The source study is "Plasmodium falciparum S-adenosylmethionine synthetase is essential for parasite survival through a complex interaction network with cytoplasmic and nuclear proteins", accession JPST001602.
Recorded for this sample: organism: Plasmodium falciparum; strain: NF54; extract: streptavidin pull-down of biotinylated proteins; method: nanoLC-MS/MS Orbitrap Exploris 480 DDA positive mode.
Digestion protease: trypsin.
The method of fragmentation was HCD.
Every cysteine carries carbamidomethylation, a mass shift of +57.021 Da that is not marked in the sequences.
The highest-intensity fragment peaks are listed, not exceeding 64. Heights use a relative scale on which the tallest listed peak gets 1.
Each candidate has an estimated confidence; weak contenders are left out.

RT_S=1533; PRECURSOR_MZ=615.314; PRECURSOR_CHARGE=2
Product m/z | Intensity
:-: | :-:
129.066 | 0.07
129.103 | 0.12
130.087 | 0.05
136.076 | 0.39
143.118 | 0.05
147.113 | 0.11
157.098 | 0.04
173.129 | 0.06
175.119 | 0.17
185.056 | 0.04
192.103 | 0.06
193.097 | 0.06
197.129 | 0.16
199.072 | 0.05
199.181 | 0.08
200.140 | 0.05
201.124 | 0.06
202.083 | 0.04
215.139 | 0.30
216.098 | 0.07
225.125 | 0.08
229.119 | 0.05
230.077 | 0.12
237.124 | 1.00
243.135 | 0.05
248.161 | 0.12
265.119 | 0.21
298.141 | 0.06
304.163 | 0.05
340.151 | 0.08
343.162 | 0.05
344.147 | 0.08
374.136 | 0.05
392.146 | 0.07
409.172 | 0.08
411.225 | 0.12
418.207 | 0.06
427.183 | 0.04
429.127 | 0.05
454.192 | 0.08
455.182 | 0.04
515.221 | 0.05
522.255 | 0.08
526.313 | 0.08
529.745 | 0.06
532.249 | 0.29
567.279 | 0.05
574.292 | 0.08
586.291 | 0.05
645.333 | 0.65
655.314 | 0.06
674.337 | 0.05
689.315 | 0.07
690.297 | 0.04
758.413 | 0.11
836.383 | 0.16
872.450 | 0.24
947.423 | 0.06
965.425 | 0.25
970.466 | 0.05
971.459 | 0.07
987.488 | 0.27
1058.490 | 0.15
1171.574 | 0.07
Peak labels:
  175.119 y1
  215.139 a2
  225.125 b2-18
  243.135 b2
  304.163 y2
  340.151 b3-18
  343.162 int. LDN
  418.207 y3
  454.192 b4-18
  455.182 b4-17
  515.221 y4-17
  532.249 y4
  567.279 b5-18
  645.333 y5
  758.413 y6
  970.466 y8-17
  987.488 y8
Call: ELDNILNNER - 99%
Share of listed intensity explained: 32%
Cleavages seen: 7 of 9
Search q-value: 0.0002
Likely also present: TYEFDYYTK, charge 2, m/z 615.28; its peaks: y1 147.113, y2 248.161, b2 265.119, y3 411.225, y4 574.292, y5 689.315, y6 836.383, y7 965.425